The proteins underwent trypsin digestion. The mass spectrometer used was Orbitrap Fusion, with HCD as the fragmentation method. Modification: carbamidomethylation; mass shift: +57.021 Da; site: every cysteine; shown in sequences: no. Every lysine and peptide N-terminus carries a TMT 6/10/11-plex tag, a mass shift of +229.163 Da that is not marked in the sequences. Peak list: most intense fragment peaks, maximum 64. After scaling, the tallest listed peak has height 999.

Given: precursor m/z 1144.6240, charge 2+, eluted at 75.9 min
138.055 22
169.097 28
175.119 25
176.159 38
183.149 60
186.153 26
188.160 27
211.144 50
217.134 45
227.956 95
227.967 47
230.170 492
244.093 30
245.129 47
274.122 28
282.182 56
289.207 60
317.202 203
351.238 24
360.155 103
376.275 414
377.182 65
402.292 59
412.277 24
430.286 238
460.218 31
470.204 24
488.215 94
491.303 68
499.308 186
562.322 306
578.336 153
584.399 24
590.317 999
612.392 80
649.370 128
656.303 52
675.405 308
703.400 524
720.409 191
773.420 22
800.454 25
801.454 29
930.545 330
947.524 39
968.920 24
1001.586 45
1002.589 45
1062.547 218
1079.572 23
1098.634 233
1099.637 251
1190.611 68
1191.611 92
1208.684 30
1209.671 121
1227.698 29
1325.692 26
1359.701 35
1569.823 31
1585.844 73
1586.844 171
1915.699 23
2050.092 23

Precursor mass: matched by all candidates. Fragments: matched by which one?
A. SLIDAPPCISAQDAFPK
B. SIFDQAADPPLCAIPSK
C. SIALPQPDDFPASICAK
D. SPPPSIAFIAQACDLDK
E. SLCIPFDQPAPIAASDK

E, i.e. SLCIPFDQPAPIAASDK. b and y ions matched: 3 for A, 3 for B, 3 for C, 4 for D and 17 for E.

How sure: 99%
Explained peaks:
376.275 → y1 +K
491.303 → y2 +D
578.336 → y3 +S
649.370 → y4 +A
720.409 → y5 +A
930.545 → y7 +PI
1001.586 → y8 +A
1098.634 → y9 +P
1585.844 → y13
317.202 → b1 +S
430.286 → b2 +L
590.317 → b3 +C
703.400 → b4 +I
800.454 → b5 +P
947.524 → b6 +F
1062.547 → b7 +D
1190.611 → b8 +Q
1208.684 → y10-18
1209.671 → y10-17
412.277 → b2-18
289.207 → a1
402.292 → a2
562.322 → a3
675.405 → a4
169.097 → int(PA)
183.149 → int(IP-28)
211.144 → int(IP)
217.134 → int(PF-28)
244.093 → int(DQ)
245.129 → int(PF)
274.122 → int(LC)
282.182 → int(API)
360.155 → int(PFD)
488.215 → int(PFDQ)
656.303 → int(PFDQPA)
230.170 → whole tag
1002.589 → y8 M+1
1099.637 → y9 M+1
1191.611 → b8 M+1